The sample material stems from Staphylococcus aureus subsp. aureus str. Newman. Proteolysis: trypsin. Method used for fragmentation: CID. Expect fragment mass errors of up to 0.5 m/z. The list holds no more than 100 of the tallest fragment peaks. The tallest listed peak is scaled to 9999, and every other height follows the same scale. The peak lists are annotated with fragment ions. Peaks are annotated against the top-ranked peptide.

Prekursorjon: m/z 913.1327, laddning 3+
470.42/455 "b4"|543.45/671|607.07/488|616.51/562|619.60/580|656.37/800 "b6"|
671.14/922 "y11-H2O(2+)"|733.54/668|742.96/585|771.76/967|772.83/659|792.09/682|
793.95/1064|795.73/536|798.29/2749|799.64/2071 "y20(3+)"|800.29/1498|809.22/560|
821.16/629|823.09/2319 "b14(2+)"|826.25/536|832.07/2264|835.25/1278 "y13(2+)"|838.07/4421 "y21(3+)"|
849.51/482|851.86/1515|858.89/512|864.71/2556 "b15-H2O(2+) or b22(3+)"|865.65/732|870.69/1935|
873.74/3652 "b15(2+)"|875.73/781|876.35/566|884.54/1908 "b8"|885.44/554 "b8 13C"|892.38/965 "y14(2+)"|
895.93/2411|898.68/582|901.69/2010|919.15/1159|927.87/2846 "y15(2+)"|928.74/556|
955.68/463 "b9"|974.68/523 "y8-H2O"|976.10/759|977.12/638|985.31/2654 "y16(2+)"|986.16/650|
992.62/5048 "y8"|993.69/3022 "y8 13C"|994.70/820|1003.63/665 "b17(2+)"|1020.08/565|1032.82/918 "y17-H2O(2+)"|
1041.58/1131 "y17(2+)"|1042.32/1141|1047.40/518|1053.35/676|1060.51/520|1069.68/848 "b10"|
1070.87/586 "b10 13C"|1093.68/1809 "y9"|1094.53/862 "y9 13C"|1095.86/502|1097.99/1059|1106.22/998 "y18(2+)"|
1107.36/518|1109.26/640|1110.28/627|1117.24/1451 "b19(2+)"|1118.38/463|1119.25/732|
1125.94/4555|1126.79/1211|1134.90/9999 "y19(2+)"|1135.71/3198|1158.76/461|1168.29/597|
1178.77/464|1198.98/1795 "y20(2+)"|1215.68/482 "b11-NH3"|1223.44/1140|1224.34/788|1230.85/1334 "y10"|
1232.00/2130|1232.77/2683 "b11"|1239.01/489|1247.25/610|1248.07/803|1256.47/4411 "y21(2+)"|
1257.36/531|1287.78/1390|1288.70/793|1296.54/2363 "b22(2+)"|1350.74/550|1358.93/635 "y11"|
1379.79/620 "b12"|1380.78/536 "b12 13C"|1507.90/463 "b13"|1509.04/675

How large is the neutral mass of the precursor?
In daltons, 2736.376, from (m/z − 1.00728) × 3.

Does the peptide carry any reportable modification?
Nope.

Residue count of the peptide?
23 residues.

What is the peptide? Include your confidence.
#1 LLDKGEIDANYFQHTPYLNTEKK (prob. 0.99)

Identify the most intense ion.
The peak at m/z 1134.90 is y19(2+): the last 19 residues (GEIDANYFQHTPYLNTEKK), charge 2+.

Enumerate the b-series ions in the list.
b4, b6, b8, b9, b10, b11, b12, b13, b14, b15, b17, b19 and b22.

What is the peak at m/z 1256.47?
m/z 1256.47 is assigned as y21(2+), that is, the last 21 residues (DKGEIDANYFQHTPYLNTEKK), charge 2+.